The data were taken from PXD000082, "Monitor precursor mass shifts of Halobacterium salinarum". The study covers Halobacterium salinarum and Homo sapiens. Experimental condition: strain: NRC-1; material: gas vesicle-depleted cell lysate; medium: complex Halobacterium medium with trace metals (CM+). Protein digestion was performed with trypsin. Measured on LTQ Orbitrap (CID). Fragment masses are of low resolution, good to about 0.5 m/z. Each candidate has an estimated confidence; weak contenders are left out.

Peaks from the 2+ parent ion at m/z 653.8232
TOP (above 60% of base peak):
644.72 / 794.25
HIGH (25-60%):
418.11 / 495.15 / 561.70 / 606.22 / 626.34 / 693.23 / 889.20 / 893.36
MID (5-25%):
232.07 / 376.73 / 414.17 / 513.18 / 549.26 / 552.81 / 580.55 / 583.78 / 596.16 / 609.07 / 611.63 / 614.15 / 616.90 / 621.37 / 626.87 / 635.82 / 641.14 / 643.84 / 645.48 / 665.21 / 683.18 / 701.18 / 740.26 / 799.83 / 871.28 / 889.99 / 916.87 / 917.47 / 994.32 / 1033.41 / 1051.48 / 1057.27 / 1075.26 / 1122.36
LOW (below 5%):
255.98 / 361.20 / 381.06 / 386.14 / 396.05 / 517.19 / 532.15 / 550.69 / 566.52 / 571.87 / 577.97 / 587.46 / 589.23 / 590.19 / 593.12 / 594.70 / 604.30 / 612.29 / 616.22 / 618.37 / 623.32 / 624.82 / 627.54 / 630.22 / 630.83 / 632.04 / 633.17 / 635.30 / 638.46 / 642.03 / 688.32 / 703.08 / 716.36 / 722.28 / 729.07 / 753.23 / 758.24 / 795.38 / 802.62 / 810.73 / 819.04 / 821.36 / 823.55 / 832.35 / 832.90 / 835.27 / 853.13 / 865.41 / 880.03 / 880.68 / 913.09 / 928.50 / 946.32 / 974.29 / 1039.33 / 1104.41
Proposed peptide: ALAGTVTSGMGEGR
Confidence: 0.99
Modifications: none; Calculated monoisotopic mass: 1305.6347 Da; Error: -2.2 ppm; Explained intensity: 66%; Cleavages seen: 11 of 13; Source protein: Riboflavin kinase (ribK, Q9HNF4); Location: 101-114; Cleavage: one end was not made by the enzyme
Annotation: 232.07 -> y2 | 255.98 -> b3 | 361.20 -> y3 | 386.14 -> a5 | 396.05 -> b5-H2O | 414.17 -> b5 | 418.11 -> y4 | 495.15 -> b6-H2O | 513.18 -> b6 | 532.15 -> y5-NH3 | 549.26 -> y5 | 552.81 -> y12-H2O++ | 561.70 -> y12++ | 596.16 -> b7-H2O | 606.22 -> y6 | 614.15 -> b7 | 644.72 -> prec-H2O++ | 683.18 -> b8-H2O | 693.23 -> y7 | 701.18 -> b8 | 740.26 -> b9-H2O | 758.24 -> b9 | 794.25 -> y8 | 795.38 -> y8 isotope | 871.28 -> b10-H2O | 889.20 -> b10 | 893.36 -> y9 | 946.32 -> b11 | 994.32 -> y10 | 1033.41 -> y11-H2O | 1051.48 -> y11 | 1075.26 -> b12 | 1122.36 -> y12